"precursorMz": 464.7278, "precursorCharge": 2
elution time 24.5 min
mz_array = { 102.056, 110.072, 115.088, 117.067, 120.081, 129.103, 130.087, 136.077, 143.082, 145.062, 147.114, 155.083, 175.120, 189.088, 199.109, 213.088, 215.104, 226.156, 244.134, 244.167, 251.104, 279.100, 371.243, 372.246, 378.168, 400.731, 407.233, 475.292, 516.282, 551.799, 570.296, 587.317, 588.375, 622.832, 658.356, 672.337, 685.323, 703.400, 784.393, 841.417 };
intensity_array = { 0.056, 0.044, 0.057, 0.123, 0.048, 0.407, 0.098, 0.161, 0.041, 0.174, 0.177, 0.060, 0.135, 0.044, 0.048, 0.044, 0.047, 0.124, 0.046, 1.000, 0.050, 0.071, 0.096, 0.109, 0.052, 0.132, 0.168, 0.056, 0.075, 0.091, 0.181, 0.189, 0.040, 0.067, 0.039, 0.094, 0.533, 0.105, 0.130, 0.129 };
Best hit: SGVDYYPK (0.99)
Mods: none; Calculated monoisotopic mass: 927.4338 Da; Backbone bonds with an ion: 7 of 7; Precursor neutral mass: 927.441 Da; Termini: one end was not made by the enzyme; Order not fixed by the main ion series: none
Fragment annotation: a(2) 117.067, y(1)-H2O 129.103, y(1)-NH3 130.087, Y immonium 136.077, b(2) 145.062, y(1) 147.114, int(VD) 215.104, y(2)-H2O 226.156, b(3) 244.134, y(2) 244.167, int(DY-CO) 251.104, int(DY) 279.100, int(VDY) 378.168, y(3) 407.233, y(4) 570.296, y(5) 685.323, y(6) 784.393, y(7) 841.417

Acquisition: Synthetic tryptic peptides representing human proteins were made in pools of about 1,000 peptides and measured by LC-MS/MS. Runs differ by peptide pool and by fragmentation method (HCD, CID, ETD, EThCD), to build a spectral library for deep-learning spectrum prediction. Experimental condition: run type: standard; material: synthetic tryptic peptide pool. Instrument and fragmentation method: Orbitrap Fusion ETD, HCD. No biological sample was used; the peptides were synthesised.